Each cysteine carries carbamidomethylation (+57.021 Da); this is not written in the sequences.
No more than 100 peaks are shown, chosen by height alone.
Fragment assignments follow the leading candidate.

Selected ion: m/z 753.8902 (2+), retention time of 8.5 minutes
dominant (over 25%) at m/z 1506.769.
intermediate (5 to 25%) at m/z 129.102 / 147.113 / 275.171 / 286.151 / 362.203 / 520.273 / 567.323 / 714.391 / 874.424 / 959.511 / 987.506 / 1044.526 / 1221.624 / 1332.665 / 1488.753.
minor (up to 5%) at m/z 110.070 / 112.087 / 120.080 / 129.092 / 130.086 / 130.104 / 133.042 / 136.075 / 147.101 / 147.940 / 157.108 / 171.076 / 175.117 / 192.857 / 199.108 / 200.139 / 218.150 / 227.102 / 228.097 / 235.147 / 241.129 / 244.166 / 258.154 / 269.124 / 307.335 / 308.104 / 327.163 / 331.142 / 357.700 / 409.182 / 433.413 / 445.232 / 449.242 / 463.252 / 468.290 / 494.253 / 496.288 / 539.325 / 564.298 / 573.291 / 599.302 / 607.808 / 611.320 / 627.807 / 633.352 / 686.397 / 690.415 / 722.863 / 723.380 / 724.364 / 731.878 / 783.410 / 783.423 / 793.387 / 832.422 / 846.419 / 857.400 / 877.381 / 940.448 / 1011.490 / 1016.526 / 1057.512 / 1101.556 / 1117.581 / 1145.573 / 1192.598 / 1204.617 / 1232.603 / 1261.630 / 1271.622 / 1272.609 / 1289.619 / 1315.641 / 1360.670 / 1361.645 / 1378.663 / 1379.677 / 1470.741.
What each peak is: 112.087 [imm R-NH3] | 120.080 [imm F] | 129.102 [y1-H2O] | 130.086 [y1-NH3] | 130.104 [y1-H2O isotope] | 133.042 [imm C(cam)] | 147.113 [y1] | 199.108 [int(EP-CO)] | 200.139 [y2-H2O] | 218.150 [y2] | 227.102 [int(EP)] | 258.154 [a2] | 269.124 [b2-NH3] | 275.171 [y3] | 286.151 [b2] | 308.104 [int(FC)] | 331.142 [int(CLG)] | 362.203 [y4] | 463.252 [y5] | 468.290 [a4] | 494.253 [b8++] | 496.288 [b4] | 520.273 [y6] | 539.325 [a5] | 567.323 [b5] | 573.291 [b10++] | 607.808 [b11-H2O++] | 611.320 [y12++] | 633.352 [y7] | 686.397 [a6] | 714.391 [b6] | 793.387 [y8] | 857.400 [b7-NH3] | 874.424 [b7] | 940.448 [y9] | 959.511 [a8] | 987.506 [b8] | 1011.490 [y10] | 1016.526 [a9] | 1044.526 [b9] | 1117.581 [a10] | 1145.573 [b10] | 1204.617 [a11] | 1221.624 [y12] | 1232.603 [b11] | 1261.630 [a12] | 1271.622 [b12-H2O] | 1272.609 [b12-NH3] | 1289.619 [b12] | 1332.665 [y13-H2O] | 1360.670 [b13] | 1506.769 [precursor]
Best candidate: REPLAFCLGTSGAK
Estimated confidence: very strong, 99%
Other contenders: none close
Modified residues: only the fixed ones
Monoisotopic mass: 1505.7660 Da
Mass error: -0.1 ppm
Intensity explained: 83%
Bond coverage: 11 of 13

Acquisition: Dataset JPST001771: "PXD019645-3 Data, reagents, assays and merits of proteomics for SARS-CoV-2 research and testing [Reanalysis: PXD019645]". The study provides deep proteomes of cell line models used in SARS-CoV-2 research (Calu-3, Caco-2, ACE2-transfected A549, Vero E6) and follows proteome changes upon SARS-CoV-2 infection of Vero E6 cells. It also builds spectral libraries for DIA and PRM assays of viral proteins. Sample details: material: cells. The digestion used trypsin. Measurements were performed with Orbitrap Fusion Lumos as the instrument.